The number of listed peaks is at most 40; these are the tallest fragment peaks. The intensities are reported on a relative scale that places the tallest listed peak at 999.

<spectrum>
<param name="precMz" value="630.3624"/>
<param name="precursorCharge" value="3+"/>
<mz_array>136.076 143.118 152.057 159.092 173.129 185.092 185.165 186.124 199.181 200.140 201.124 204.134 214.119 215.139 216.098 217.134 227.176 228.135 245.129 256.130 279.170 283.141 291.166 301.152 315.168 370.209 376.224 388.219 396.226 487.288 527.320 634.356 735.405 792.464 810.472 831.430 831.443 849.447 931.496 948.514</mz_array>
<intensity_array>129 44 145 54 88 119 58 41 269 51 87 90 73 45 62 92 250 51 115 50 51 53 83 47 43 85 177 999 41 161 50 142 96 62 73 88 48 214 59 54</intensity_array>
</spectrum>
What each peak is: 204.13: y2 | 291.17: y3 | 388.22: y4 | 487.29: y5 | 634.36: y6 | 735.41: y7 | 849.45: y8 | 948.51: y9 | 227.18: b2 | 527.32: b5 | 186.12: y2-H2O | 370.21: y4-H2O | 831.43: y8-H2O | 931.50: y9-NH3 | 810.47: b8-H2O | 199.18: a2 | 173.13: int(SI-CO) | 185.09: int(PS) | 201.12: int(SI) | 214.12: int(VN) | 215.14: int(IT) | 216.10: int(NT) | 283.14: int(VNS-H2O) | 301.15: int(VNS) | 315.17: int(NSI)
Interpretation: ILVNSITSLVNTFVPSGK (confidence 0.99)
Modifications: none; Formula: C86H145N21O26; Theoretical neutral mass: 1888.0670 Da; Precursor mass error: -0.8 ppm; Explained intensity: 74%; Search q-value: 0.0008; Source protein: Acid ceramidase (Asah1, Q9WV54); Location: 74-91; Observed mass: 1888.065 Da; Order taken from the database: V3-S5, I6-L9, G17-K18

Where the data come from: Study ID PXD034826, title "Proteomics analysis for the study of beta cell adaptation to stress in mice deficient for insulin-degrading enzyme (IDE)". The sample is from Mus musculus. Recorded for this sample: strain: NOD; material: pancreatic islets. Digestion: trypsin. The spectra were recorded on timsTOF. The software merged each recognised isotope cluster into one peak at charge 1.